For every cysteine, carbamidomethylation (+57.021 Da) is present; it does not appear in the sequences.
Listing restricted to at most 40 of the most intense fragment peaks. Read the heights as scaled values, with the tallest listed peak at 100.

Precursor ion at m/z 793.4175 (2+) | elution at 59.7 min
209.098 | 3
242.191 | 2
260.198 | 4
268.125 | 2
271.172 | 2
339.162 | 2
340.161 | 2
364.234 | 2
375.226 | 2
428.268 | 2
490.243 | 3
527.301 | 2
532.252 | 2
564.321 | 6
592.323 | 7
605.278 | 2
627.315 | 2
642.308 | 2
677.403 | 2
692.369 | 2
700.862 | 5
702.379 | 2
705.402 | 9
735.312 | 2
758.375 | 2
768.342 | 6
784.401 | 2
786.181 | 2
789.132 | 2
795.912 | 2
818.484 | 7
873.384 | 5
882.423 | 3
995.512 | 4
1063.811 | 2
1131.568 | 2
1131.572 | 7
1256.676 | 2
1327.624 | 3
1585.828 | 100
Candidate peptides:
1. ANIGVHIIYDDDIK (prob. 50%)
2. ANIGVHLIYDDDIK (prob. 50%)
Precursor neutral mass: 1584.820 Da
Fragment ions (best match):
m/z 260.198: y2
m/z 271.172: a3
m/z 339.162: b4-NH3
m/z 364.234: int HII
m/z 375.226: y3
m/z 490.243: y4
m/z 527.301: int HIIY
m/z 564.321: a6
m/z 592.323: b6
m/z 605.278: y5
m/z 692.369: y12-NH3²⁺
m/z 700.862: y12²⁺
m/z 705.402: b7
m/z 768.342: y6
m/z 784.401: parent-H2O²⁺
m/z 818.484: b8
m/z 1131.568: y9
m/z 1585.828: parent

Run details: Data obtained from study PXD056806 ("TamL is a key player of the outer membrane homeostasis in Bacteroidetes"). Species of origin: Flavobacterium johnsoniae. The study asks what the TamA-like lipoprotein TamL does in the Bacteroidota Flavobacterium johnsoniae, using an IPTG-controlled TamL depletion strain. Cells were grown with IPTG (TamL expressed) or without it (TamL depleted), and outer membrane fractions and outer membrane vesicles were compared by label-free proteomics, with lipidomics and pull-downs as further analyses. The sample: medium: CYE medium. Proteins were cut into peptides with trypsin. The spectra were recorded on timsTOF Pro.